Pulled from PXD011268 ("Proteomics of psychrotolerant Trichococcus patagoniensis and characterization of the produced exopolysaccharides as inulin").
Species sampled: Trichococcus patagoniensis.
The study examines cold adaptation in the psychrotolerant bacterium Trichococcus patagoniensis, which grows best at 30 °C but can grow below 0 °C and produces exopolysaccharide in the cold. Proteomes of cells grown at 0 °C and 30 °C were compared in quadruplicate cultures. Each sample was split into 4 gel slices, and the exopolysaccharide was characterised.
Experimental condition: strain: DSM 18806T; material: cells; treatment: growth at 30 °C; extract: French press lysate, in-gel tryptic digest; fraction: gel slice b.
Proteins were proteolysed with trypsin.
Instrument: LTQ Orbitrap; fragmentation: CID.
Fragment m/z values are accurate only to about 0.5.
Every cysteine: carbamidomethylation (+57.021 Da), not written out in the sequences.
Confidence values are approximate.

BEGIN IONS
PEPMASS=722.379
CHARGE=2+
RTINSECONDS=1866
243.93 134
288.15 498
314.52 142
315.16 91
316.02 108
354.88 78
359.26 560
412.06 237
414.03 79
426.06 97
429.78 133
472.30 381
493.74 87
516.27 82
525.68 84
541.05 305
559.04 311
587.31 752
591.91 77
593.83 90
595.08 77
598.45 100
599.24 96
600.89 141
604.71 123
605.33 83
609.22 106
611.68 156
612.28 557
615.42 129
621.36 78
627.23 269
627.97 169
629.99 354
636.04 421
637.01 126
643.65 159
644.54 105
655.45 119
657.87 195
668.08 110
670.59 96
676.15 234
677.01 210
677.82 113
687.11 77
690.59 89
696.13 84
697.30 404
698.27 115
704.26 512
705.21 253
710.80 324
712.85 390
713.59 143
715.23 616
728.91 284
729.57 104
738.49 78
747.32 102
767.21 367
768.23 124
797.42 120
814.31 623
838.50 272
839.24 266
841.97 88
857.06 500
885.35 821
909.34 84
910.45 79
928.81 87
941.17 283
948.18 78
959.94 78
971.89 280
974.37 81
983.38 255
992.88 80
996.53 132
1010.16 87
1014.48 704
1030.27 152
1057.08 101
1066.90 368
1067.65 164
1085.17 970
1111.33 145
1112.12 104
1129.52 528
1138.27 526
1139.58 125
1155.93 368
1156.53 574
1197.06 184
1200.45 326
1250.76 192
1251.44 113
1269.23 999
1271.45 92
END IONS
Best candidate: TAAADEAVQDLALR
Confidence: 99%
Monoisotopic mass: 1442.7365 Da | Intensity explained: 44% | Bond coverage: 11 of 13 | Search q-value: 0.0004 | Organism: Trichococcus patagoniensis
Fragment ions: 288.15 (y2), 359.26 (y3), 472.30 (y4), 587.31 (y5), 715.23 (y6), 814.31 (y7), 885.35 (y8), 1014.48 (y9), 1129.52 (y10), 1200.45 (y11), 600.89 (y11^2), 1271.45 (y12), 636.04 (y12^2), 243.93 (b3), 315.16 (b4), 559.04 (b6), 629.99 (b7), 857.06 (b9), 1085.17 (b11), 1156.53 (b12), 591.91 (y11-18^2), 412.06 (b5-18), 541.05 (b6-18), 839.24 (b9-18), 1251.44 (b13-18)